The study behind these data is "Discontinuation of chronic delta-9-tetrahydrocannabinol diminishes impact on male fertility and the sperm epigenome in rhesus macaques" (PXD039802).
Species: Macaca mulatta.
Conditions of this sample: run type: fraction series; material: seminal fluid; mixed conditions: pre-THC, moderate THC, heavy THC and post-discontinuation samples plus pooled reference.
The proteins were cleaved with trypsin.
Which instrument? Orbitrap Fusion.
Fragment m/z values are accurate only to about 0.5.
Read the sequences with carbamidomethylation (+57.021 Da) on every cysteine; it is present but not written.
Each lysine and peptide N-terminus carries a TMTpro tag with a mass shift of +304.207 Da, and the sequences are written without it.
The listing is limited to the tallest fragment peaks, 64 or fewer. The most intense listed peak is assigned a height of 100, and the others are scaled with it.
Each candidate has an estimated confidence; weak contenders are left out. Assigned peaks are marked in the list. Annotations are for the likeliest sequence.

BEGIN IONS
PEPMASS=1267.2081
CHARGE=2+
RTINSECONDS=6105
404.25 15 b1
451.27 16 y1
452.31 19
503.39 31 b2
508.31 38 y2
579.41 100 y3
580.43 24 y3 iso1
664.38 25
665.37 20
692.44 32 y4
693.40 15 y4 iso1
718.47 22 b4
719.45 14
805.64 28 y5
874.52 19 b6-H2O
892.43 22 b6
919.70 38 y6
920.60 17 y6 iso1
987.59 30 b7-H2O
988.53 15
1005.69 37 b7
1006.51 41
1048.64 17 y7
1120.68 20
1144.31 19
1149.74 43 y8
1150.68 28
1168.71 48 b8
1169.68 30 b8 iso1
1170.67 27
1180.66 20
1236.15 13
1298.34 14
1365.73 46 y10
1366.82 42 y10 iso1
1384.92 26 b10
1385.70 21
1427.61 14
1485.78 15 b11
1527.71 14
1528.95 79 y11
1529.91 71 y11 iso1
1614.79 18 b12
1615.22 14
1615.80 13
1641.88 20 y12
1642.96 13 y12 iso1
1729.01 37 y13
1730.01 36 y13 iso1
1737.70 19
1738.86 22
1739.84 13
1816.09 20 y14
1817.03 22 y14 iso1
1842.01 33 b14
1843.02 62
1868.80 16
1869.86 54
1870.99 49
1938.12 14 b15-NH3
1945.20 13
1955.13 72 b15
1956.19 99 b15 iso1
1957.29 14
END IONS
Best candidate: VVSQSSIYSQ(+0.98)TENLIAGK (confident)
Mods: deamidation on Q10 | Chemical formula: C99[13C]14H187N23[15N]4O37 | Calculated mass: 2532.3932 Da | Backbone bonds with an ion: 15 of 17 | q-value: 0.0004 | Observed mass: 2532.402 Da